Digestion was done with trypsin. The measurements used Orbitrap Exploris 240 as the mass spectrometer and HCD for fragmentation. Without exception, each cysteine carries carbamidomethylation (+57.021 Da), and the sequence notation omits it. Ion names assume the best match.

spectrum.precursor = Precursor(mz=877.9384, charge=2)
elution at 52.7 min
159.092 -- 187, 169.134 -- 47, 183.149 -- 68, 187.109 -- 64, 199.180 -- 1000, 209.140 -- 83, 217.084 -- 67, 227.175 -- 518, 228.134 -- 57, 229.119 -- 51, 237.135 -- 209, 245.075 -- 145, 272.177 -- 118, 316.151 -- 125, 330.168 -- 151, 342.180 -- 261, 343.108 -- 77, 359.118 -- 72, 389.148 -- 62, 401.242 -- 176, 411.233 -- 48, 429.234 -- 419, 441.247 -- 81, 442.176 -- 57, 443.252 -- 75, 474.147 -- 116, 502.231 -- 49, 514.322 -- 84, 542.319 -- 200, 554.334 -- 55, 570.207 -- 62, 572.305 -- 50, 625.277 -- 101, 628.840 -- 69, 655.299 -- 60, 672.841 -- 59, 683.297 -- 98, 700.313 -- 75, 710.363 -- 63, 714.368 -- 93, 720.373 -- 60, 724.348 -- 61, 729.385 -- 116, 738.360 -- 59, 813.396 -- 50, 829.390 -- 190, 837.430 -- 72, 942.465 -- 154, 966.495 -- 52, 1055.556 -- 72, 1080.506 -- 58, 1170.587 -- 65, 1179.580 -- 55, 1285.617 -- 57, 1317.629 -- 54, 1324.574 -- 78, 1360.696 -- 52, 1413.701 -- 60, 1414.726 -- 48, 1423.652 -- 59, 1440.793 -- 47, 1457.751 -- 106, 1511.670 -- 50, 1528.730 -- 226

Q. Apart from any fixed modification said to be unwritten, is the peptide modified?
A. None to report.

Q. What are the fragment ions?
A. 342.180 y3 +HVS; 441.247 y4 +V; 554.334 y5 +L; 714.368 y6 +C; 829.390 y7 +D; 942.465 y8 +L; 1055.556 y9 +L; 1170.587 y10 +D; 227.175 b2 +LI; 700.313 b6; 813.396 b7 +L; 1413.701 b12; 187.109 y2-H2O; 1511.670 y13-NH3; 683.297 b6-NH3; 199.180 a2; 359.118 DEN internal; 389.148 LDC internal; 474.147 DEND internal; 502.231 LLDC internal

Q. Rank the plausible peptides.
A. LIDENDLLDCLVHVS, probability 99%

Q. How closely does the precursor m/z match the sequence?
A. The calculated m/z is 877.9351, so the error is +3.8 ppm.